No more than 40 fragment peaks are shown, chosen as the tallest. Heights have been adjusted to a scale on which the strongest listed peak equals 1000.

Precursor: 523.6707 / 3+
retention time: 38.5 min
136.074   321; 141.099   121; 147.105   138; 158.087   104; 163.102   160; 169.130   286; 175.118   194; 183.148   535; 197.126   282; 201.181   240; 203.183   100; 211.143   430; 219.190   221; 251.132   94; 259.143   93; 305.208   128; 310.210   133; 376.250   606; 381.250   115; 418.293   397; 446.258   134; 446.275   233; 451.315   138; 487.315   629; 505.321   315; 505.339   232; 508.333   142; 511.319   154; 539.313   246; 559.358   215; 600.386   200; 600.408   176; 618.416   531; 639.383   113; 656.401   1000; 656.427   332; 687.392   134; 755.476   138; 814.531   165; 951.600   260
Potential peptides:
* (+304.21)-LSIPVVPLVATR (prob. 0.99)
Modified residues: an iTRAQ 8-plex tag on the N-terminus | Molecular formula: C66[13C]7H129N18[15N]O18 | Theoretical neutral mass: 1567.9968 Da | Mass error: -4.2 ppm | Share of listed intensity explained: 58% | Backbone bonds with an ion: 8 of 11 | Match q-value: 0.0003 | Protein: Ferrous iron transport protein B (TEU_08390, A0A097QV49) | Location: 137-148 | Organism: Thermococcus eurythermalis | Measured neutral mass: 1567.990 Da | Order not shown by the fragments: P4-V5, V9-T11
Peaks accounted for:
136.074   321 unassigned; 141.099   121 unassigned; 147.105   138 unassigned; 158.087   104 unassigned; 163.102   160 unassigned; 169.130   286 unassigned; 175.118   194 y1; 183.148   535 IP-28 internal; 197.126   282 PV internal; 201.181   240 unassigned; 203.183   100 unassigned; 211.143   430 IP internal; 219.190   221 unassigned; 251.132   94 unassigned; 259.143   93 y2-17; 305.208   128 unassigned; 310.210   133 IPV internal; 376.250   606 unassigned; 381.250   115 PLVA internal; 418.293   397 b1; 446.258   134 unassigned; 446.275   233 y4; 451.315   138 unassigned; 487.315   629 b2-18; 505.321   315 b2; 505.339   232 unassigned; 508.333   142 unassigned; 511.319   154 unassigned; 539.313   246 unassigned; 559.358   215 y5; 600.386   200 unassigned; 600.408   176 b3-18; 618.416   531 b3; 639.383   113 y6-17; 656.401   1000 y6; 656.427   332 unassigned; 687.392   134 unassigned; 755.476   138 y7; 814.531   165 b5; 951.600   260 y9

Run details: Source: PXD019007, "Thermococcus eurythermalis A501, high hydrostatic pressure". Origin (species): Thermococcus eurythermalis. Quantitative proteomics of the hyperthermophilic, piezophilic archaeon Thermococcus eurythermalis A501 under extreme stresses, here high hydrostatic pressure. Cells grown at 40 MPa (at 85°C and 95°C) were compared with the optimal condition (85°C, pH 7, 2.3% NaCl, 10 MPa), using quadruplicate cultures and 8-plex iTRAQ labelling. Conditions of this sample: strain: A501; material: cells; medium: Thermococcales rich medium; genome: CP008887-CP008888. Proteins were subjected to digestion with trypsin. The mass spectrometer used for acquisition was TripleTOF 5600.